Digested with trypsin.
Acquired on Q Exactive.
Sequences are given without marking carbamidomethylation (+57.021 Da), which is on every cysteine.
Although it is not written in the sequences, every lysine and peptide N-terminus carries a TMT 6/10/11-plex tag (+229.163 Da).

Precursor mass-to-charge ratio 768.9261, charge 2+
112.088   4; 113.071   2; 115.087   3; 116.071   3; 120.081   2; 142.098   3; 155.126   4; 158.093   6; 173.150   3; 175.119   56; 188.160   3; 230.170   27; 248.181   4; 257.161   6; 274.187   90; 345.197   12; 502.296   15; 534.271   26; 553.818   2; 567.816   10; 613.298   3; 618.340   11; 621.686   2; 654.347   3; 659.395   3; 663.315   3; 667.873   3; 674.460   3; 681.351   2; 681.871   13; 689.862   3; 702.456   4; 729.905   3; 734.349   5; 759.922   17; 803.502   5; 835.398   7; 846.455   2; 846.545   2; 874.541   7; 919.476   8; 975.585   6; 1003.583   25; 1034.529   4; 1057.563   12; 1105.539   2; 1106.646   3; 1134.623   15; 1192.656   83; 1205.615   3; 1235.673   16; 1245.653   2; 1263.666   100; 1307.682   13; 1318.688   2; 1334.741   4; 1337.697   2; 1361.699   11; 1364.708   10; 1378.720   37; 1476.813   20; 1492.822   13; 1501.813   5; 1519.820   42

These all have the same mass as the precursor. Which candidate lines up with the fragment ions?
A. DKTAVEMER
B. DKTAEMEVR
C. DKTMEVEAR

Answer B: DKTAEMEVR. Matched b and y ions: 10 for A, 17 for B and 8 for C.

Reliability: 0.99
Identified fragments: b7 at 1263.666; y2 at 274.187; y8 at 1192.656; y1 at 175.119; intact tag at 230.170; y4 at 534.271; b5 at 1003.583; precursor-H2O++ at 759.922; a7 at 1235.673; b5++ at 502.296; b6 at 1134.623; b8++ at 681.871; b1 at 345.197; b6++ at 567.816; y7 at 835.398; b4 at 874.541; y2-NH3 at 257.161; a5 at 975.585; y1-NH3 at 158.093; y6 at 734.349; b3 at 803.502; immonium R-NH3 at 112.088; b2 at 702.456; internal KTAE at 659.395; y5 at 663.315; a2 at 674.460; b7-H2O at 1245.653; a4 at 846.545